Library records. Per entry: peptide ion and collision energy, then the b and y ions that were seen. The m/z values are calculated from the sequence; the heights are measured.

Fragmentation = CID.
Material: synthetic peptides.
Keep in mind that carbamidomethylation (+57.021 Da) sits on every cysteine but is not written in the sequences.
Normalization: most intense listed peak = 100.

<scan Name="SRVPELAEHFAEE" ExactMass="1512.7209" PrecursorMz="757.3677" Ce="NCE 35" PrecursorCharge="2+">
<mz_values>244.140 277.103 343.209 348.140 495.209 510.267 537.741 569.304 583.801 619.320 632.267 635.801 682.388 683.841 713.852 832.347 882.468 945.431 1019.527 1166.595 1171.527 1237.632 1270.595</mz_values>
<intensity_values>1 1 3 3 5 38 2 15 40 59 14 2 11 100 2 5 30 3 19 4 5 3 2</intensity_values>
<ann>"b2" "y2" "b3" "y3" "y4" "b9 2+" "y9 2+" "b5" "b10 2+" "b11 2+" "y5" "y11 2+" "b6" "b12 2+" "y12 2+" "y7" "b8" "y8" "b9" "b10" "y10" "b11" "y11"</ann>
</scan>

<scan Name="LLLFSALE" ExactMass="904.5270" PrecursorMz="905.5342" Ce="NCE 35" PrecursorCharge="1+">
<mz_values>261.145 340.259 419.214 487.328 566.282 574.360 645.397 679.366 758.481 792.450</mz_values>
<intensity_values>1 3 13 13 48 9 71 43 100 2</intensity_values>
<ann>"y2" "b3" "y4" "b4" "y5" "b5" "b6" "y6" "b7" "y7"</ann>
</scan>

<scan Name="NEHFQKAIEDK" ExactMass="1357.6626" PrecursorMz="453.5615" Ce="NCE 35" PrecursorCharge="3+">
<mz_values>147.113 244.093 262.140 288.155 352.203 381.152 391.182 392.690 416.232 428.209 484.751 489.766 504.266 528.220 549.272 558.296 575.304 606.786 622.817 656.279 703.398 784.374 855.411</mz_values>
<intensity_values>6 8 37 4 7 6 7 8 4 18 11 23 19 5 55 100 25 35 12 17 2 5 2</intensity_values>
<ann>"y1" "b2" "y2" "y5 2+" "y6 2+" "b3" "y3" "b6 2+" "y7 2+" "b7 2+" "b8 2+" "y8 2+" "y4" "b4" "b9 2+" "y9 2+" "y5" "b10 2+" "y10 2+" "b5" "y6" "b6" "b7"</ann>
</scan>

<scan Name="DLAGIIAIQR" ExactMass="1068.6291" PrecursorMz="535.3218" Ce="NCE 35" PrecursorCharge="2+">
<mz_values>175.119 229.118 300.155 303.178 357.177 416.262 421.266 470.261 487.299 583.345 600.383 654.382 713.467 767.466 770.488 841.525 895.525</mz_values>
<intensity_values>3 12 9 13 13 25 13 65 39 27 100 20 8 12 28 18 6</intensity_values>
<ann>"y1" "b2" "b3" "y2" "b4" "y3" "y8 2+" "b5" "y4" "b6" "y5" "b7" "y6" "b8" "y7" "y8" "b9"</ann>
</scan>

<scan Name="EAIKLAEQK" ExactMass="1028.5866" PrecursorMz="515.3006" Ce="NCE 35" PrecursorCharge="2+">
<mz_values>147.113 201.087 275.171 314.171 358.719 404.214 415.261 442.266 450.779 475.251 555.350 588.335 626.387 716.430 755.430 829.514 883.488 900.551</mz_values>
<intensity_values>3 23 45 11 23 16 52 25 40 80 20 100 16 63 53 20 29 4</intensity_values>
<ann>"y1" "b2" "y2" "b3" "y6 2+" "y3" "y7 2+" "b4" "y8 2+" "y4" "b5" "y5" "b6" "y6" "b7" "y7" "b8" "y8"</ann>
</scan>

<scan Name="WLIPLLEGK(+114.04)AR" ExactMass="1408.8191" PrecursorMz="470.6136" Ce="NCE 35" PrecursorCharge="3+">
<mz_values>175.119 244.651 246.156 273.161 300.171 337.683 394.225 413.255 488.294 499.293 510.307 545.315 555.835 582.842 612.377 623.392 674.358 736.476 787.442 865.518</mz_values>
<intensity_values>2 2 6 11 25 9 11 9 5 54 3 38 100 2 10 19 27 10 2 2</intensity_values>
<ann>"y1" "y3 2+" "y2" "y4 2+" "b2" "y5 2+" "y6 2+" "b3" "y3" "y8 2+" "b4" "y4" "y9 2+" "b9 2+" "y10 2+" "b5" "y5" "b6" "y6" "b7"</ann>
</scan>

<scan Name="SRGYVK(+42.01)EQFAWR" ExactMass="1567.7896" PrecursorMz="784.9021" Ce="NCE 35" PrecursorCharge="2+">
<mz_values>244.140 301.162 361.198 367.203 418.706 431.725 432.235 464.225 495.754 503.759 553.293 563.294 569.288 579.304 604.807 634.825 663.336 697.846 707.362 733.399 741.386 836.405 862.442 990.500 1006.510 1105.579 1137.569 1208.606 1268.642 1325.664 1394.685</mz_values>
<intensity_values>7 5 11 2 2 2 17 6 2 3 2 16 5 28 3 4 1 6 100 34 12 52 83 35 87 45 33 77 17 94 55</intensity_values>
<ann>"b2" "b3" "y2" "b6 2+" "y6 2+" "b7 2+" "y3" "b4" "b8 2+" "y7 2+" "y8 2+" "b5" "b9 2+" "y4" "b10 2+" "y9 2+" "y10 2+" "b11 2+" "y5" "b6" "y11 2+" "y6" "b7" "b8" "y7" "y8" "b9" "b10" "y9" "y10" "b11"</ann>
</scan>

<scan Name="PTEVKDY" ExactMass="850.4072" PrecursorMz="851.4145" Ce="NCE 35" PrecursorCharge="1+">
<mz_values>297.108 328.150 425.203 427.219 524.271 555.314 653.314 670.341 754.362</mz_values>
<intensity_values>2 31 47 85 48 88 22 100 10</intensity_values>
<ann>"y2" "b3" "y3" "b4" "y4" "b5" "y5" "b6" "y6"</ann>
</scan>

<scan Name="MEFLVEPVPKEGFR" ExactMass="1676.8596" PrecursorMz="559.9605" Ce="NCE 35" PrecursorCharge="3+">
<mz_values>261.090 367.203 408.159 465.264 521.243 529.785 579.319 620.311 636.346 709.396 733.399 749.354 773.917</mz_values>
<intensity_values>12 2 6 7 9 10 17 2 22 100 1 1 15</intensity_values>
<ann>"b2" "y6 2+" "b3" "y8 2+" "b4" "y9 2+" "y10 2+" "b5" "y5" "y12 2+" "y6" "b6" "y13 2+"</ann>
</scan>